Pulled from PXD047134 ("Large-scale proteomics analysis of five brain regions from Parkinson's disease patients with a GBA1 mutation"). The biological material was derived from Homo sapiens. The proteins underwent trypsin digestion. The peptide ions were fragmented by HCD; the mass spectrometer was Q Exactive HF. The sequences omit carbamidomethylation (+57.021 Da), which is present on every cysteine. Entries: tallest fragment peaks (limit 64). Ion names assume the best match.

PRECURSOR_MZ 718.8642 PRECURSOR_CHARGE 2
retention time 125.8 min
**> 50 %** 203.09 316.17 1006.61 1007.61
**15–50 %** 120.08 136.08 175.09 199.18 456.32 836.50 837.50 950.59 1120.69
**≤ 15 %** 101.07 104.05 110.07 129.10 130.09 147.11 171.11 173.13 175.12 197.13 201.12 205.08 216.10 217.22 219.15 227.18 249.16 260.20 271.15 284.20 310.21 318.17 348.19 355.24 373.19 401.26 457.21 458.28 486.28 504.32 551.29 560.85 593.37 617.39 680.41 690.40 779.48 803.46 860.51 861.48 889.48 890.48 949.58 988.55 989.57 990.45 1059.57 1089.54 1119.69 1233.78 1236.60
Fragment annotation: y1 (147.11) | y8 (990.45) | y9 (1089.54) | y10 (1236.60) | b2 (201.12) | b3 (348.19) | y1-18 (129.10) | y1-17 (130.09) | a2 (173.13) | immonium F (120.08)
ID: SLFVELDEEEVK 55%
Neutral mass: 1435.714 Da